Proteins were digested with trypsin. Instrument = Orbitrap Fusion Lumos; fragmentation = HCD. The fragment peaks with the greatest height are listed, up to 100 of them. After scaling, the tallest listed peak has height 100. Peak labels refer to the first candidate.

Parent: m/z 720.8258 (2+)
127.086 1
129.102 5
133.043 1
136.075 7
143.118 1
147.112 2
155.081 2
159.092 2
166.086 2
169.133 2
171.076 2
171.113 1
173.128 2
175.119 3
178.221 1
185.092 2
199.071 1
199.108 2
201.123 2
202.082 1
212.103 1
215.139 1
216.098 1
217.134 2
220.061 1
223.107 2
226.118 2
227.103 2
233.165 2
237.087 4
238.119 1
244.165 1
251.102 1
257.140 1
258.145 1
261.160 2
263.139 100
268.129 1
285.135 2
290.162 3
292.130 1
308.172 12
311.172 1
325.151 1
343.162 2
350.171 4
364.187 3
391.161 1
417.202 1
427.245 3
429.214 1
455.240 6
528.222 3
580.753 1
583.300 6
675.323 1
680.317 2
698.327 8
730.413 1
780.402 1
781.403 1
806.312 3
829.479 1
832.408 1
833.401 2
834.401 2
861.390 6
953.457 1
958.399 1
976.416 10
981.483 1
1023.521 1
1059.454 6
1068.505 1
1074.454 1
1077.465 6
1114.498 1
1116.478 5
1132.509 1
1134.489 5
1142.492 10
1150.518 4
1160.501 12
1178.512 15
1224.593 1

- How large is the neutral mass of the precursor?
  First m/z − 1.00728, then × 2: 1439.637 Da.

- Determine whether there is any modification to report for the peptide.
  None.

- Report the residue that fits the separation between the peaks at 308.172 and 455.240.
  The two peaks differ by 147.068; this matches phenylalanine (F), residue mass 147.068.

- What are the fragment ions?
  166.086 [y1 +F]; 263.139 [y2 +P]; 364.187 [y3 +T]; 171.113 [b2 +GI]; 308.172 [b3 +H]; 455.240 [b4 +F]; 583.300 [b5 +Q]; 698.327 [b6 +D]; 861.390 [b7 +Y]; 976.416 [b8 +D]; 1077.465 [b9 +T]; 1178.512 [b10 +T]; 290.162 [b3-H2O]; 680.317 [b6-H2O]; 958.399 [b8-H2O]; 1059.454 [b9-H2O]; 1160.501 [b10-H2O]; 580.753 [b10-H2O++]; 143.118 [a2]; 427.245 [a4]; 1150.518 [a10]; 199.108 [int(TP)]; 257.140 [int(HF-CO)]; 285.135 [int(HF)]; 391.161 [int(FQD)]; 528.222 [int(HFQD)]; 136.075 [imm Y]

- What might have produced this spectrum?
  GIHFQDYDTTPF
How sure: confident, 99%